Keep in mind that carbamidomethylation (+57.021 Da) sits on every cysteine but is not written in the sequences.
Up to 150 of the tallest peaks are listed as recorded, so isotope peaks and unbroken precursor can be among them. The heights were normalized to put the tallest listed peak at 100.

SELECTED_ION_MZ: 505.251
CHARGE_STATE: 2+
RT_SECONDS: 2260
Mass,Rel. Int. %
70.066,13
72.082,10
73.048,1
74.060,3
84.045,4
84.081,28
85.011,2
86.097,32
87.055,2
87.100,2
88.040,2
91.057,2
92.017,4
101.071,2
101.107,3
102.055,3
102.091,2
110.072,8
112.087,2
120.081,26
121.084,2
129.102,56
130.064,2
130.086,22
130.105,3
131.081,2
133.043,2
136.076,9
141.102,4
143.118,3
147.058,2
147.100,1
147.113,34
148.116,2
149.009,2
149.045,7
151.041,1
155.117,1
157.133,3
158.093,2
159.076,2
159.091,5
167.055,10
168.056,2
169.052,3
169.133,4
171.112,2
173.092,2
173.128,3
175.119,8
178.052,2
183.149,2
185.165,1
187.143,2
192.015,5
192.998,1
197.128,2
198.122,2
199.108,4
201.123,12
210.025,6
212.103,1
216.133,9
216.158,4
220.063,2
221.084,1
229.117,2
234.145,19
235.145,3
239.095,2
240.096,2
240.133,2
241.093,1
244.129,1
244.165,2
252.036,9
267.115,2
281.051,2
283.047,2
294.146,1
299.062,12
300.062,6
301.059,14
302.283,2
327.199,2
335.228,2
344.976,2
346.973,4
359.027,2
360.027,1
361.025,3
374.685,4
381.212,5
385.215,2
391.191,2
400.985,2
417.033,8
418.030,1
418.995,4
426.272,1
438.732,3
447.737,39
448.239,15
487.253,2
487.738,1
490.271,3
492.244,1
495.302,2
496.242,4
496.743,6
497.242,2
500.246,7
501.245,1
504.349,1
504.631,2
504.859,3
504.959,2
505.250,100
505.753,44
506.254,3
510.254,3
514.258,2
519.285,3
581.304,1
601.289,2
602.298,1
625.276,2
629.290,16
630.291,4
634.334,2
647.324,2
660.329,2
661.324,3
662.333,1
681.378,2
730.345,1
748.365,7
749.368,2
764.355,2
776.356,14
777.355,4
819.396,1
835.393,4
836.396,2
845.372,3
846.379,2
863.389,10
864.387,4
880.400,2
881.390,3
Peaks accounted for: 147.11 = y1 +K | 234.15 = y2 +S | 381.21 = y3 +F | 510.25 = y4 +E | 625.28 = y5 +D | 391.19 = y6^2 +R | 447.74 = y7^2 +L | 229.12 = b2 +DL | 385.22 = b3 +R | 500.25 = b4 +D | 629.29 = b5 +E | 776.36 = b6 +F | 863.39 = b7 +S | 129.10 = y1-H2O | 130.09 = y1-NH3 | 216.13 = y2-H2O | 492.24 = y4-H2O | 764.36 = y6-NH3 | 438.73 = y7-H2O^2 | 845.37 = b7-H2O | 88.04 = a1 | 201.12 = a2 | 601.29 = a5 | 748.37 = a6 | 835.39 = a7 | 496.24 = prec-H2O^2 | 496.74 = prec-NH3^2 | 505.25 = prec^2 | 514.26 = int LRDE | 84.05 = immonium E-H2O | 84.08 = immonium K-NH3 | 86.10 = immonium L/I | 101.11 = immonium K | 102.06 = immonium E | 112.09 = immonium R-NH3 | 120.08 = immonium F | 87.10 = immonium L/I M+1 | 121.08 = immonium F M+1 | 130.11 = y1-H2O M+1 | 148.12 = y1 M+1 | 448.24 = y7^2 M+1 | 497.24 = prec-NH3^2 M+1 | 501.25 = b4 M+1 | 505.75 = prec^2 M+1 | 506.25 = prec^2 M+2 | 602.30 = a5 M+1 | 630.29 = b5 M+1 | 749.37 = a6 M+1 | 777.36 = b6 M+1 | 836.40 = a7 M+1 | 846.38 = b7-H2O M+1 | 864.39 = b7 M+1
Ranking:
1. DLRDEFSK [0.99]
Chemical formula: C43H68N12O16
Calculated monoisotopic mass: 1008.4876 Da
Share of listed intensity explained: 66%
Backbone bonds with an ion: 7 of 7
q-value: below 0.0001
From protein: Similar to arginine/serine-rich splicing factor 7 (Esi_0638_0002, D7G5E4)
Residues: 22-29
Species: Ectocarpus siliculosus
Neutral mass: 1008.487 Da
Stretches of unproven order: none

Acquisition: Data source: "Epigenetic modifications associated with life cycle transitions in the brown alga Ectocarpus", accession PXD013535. The sample was sourced from Ectocarpus siliculosus. Sample conditions: strain: Ec32; material: histones from isolated nuclei; extract: acid-extracted histones, SDS-PAGE gel band, protease digest. Enzyme used for proteolysis: trypsin. Instrument: Q Exactive HF-X; fragmentation: HCD.